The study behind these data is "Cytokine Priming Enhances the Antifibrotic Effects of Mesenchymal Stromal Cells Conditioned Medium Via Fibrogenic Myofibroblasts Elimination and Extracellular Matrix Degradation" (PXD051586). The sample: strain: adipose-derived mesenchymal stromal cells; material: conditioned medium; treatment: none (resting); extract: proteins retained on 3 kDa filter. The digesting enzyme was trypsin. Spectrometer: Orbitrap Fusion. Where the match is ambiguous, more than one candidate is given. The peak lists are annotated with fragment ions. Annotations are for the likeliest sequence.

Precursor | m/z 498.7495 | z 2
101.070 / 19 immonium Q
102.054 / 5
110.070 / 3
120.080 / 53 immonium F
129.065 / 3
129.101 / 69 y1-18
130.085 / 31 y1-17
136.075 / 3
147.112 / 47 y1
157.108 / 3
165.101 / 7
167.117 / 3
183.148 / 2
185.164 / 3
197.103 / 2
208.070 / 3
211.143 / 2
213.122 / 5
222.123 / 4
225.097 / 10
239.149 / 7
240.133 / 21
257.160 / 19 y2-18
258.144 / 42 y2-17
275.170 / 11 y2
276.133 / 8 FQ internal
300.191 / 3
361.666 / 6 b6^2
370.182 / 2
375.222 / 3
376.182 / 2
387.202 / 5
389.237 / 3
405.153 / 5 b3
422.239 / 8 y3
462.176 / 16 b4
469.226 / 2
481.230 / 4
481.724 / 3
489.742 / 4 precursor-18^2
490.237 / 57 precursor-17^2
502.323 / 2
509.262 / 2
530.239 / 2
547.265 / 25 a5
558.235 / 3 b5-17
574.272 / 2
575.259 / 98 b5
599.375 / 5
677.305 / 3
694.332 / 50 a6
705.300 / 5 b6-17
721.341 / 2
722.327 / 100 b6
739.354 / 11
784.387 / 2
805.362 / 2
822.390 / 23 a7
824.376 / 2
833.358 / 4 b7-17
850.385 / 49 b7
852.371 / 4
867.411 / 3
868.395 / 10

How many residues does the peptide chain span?
Its length is 8 residues.

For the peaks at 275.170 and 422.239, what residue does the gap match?
The gap comes to 147.069. The residue that fits is phenylalanine (F), residue mass 147.068.

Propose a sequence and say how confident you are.
RSC(cm)GLFQK [confident, 99%]

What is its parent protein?
Alpha-fetoprotein (AFP, P02771), residues 414 to 421.

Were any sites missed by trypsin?
Missed sites: 1, after R1.

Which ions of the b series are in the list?
b3, b4, b5, b6 and b7.

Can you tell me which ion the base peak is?
m/z: 722.327 | Ion: b6 | Description: the first 6 residues (RSCGLF), charge 1+